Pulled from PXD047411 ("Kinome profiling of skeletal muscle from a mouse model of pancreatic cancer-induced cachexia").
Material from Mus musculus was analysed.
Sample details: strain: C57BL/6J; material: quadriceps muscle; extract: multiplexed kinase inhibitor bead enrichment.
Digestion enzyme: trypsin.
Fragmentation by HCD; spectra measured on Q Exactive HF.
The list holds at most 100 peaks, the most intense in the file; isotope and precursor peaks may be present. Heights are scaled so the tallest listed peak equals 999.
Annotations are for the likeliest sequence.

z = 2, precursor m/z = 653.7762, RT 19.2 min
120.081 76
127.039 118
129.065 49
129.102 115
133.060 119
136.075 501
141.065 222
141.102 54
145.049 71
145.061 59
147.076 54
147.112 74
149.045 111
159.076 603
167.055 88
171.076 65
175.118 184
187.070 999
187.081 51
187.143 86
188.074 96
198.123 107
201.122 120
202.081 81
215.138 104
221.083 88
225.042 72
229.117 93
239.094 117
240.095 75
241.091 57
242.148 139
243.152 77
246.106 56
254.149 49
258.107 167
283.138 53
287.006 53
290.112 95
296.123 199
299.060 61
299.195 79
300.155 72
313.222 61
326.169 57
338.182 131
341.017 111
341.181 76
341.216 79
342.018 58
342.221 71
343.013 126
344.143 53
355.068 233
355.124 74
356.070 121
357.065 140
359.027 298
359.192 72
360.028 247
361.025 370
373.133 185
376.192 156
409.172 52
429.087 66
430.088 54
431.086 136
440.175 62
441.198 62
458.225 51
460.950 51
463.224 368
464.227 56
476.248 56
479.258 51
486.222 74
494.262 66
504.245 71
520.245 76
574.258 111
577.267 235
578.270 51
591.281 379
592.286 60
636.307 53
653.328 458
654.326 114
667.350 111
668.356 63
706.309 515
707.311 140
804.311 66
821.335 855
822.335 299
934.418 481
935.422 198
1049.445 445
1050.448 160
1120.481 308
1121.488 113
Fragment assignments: 159.076 is a(2), 175.118 is y(1), 187.070 is b(2), 188.074 is b(2) iso1, 201.122 is internal DL-CO, 202.081 is internal SN, 229.117 is internal DL, 258.107 is b(3), 300.155 is internal ADL, 344.143 is internal DLD, 355.124 is b(4)-H2O, 373.133 is b(4), 376.192 is y(3), 458.225 is a(5), 463.224 is y(4), 464.227 is y(4) iso1, 486.222 is b(5), 574.258 is y(5)-NH3, 591.281 is y(5), 592.286 is y(5) iso1, 706.309 is y(6), 707.311 is y(6) iso1, 804.311 is y(7)-NH3, 821.335 is y(7), 822.335 is y(7) iso1, 934.418 is y(8), 935.422 is y(8) iso1, 1049.445 is y(9), 1050.448 is y(9) iso1, 1120.481 is y(10), 1121.488 is y(10) iso1
Top candidate: GEADLDDQSSNR
Certainty: very strong
Molecular formula: C49H79N17O25
Error: -4.2 ppm
Explained intensity: 50%
Organism: Mus musculus